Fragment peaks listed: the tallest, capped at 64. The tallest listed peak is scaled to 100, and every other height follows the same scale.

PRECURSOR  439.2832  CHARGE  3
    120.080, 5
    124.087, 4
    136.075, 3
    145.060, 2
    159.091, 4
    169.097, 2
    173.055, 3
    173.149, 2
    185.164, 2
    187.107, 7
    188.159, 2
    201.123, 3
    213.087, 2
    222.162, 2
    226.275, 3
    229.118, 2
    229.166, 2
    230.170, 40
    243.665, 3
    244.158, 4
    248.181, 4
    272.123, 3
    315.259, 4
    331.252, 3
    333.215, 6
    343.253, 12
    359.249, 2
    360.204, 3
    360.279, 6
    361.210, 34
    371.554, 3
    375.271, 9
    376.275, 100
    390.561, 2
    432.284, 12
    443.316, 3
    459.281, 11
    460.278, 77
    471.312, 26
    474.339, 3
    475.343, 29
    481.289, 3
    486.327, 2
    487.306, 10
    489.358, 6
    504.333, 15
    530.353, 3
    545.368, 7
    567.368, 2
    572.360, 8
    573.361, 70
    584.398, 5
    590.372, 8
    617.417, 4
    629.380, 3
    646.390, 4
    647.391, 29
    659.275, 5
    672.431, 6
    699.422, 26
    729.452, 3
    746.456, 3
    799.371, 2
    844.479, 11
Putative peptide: [TMT6plex]-LQLDLQK[TMT6plex]
Estimated confidence: confident, 98%
Formula: C54[13C]8H108N12[15N]2O16 | Calculated mass: 1314.8277 Da | Error: +0.1 ppm | Cleavages seen: 6 of 6 | Neutral mass: 1314.828 Da | Order not fixed by the main ion series: none
Interpreted peaks:
- cleaved tag, 230.170
- y2-NH3^2+, 244.158
- a1, 315.259
- b1, 343.253
- y1-NH3, 359.249
- y1, 376.275
- a2, 443.316
- b2, 471.312
- y2, 504.333
- b3-NH3, 567.368
- b3, 584.398
- y3, 617.417
- b4, 699.422

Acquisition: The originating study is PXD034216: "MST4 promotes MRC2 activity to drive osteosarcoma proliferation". The specimen is from Homo sapiens. Sample details: strain: SaOS-2; material: osteosarcoma cells; tmt mix: MST4 overexpression and empty vector control, three replicates each. Proteins were digested with trypsin. Instrument: Orbitrap Fusion; fragmentation: HCD.